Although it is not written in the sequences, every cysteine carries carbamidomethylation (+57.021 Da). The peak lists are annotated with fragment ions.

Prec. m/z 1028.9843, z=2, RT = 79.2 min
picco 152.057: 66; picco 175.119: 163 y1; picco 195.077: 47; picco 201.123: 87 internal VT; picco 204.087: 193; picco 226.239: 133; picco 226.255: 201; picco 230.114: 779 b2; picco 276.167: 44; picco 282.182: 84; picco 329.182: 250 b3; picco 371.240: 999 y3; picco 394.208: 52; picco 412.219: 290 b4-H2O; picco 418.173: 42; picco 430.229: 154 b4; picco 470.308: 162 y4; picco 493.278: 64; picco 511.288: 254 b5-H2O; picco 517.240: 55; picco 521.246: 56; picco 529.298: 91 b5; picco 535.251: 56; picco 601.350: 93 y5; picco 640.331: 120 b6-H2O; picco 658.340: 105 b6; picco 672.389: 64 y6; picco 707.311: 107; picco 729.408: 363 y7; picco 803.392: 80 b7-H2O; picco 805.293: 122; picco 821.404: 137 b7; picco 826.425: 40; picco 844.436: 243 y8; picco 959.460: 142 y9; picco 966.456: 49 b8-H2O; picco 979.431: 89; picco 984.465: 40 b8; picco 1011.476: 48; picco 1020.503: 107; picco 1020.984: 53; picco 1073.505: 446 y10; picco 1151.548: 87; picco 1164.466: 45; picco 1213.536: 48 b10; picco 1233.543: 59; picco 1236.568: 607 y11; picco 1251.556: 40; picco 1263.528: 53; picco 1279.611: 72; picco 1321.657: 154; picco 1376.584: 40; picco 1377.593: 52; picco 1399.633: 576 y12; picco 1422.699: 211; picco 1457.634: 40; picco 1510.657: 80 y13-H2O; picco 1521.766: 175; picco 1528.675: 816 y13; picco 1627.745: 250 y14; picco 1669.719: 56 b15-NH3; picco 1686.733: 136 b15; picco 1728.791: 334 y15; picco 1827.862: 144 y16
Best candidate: TQVTVEYYNDN(+0.98)GAMVPVR
P(correct): 0.99
Intensity explained: 75% | Backbone bonds with an ion: 15 of 17 | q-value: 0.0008 | Stretches of unproven order: T1-Q2, P16-V17

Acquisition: The material is from Arabidopsis thaliana. Conditions of this sample: strain: Col-0; genotype: wild type; material: root; treatment: abscisic acid (ABA); dose: 50 µM; time: 0 min; extract: phosphopeptide enrichment (HAMMOC). Cleavage enzyme: trypsin. Spectra were acquired by HCD fragmentation; the instrument was Q Exactive.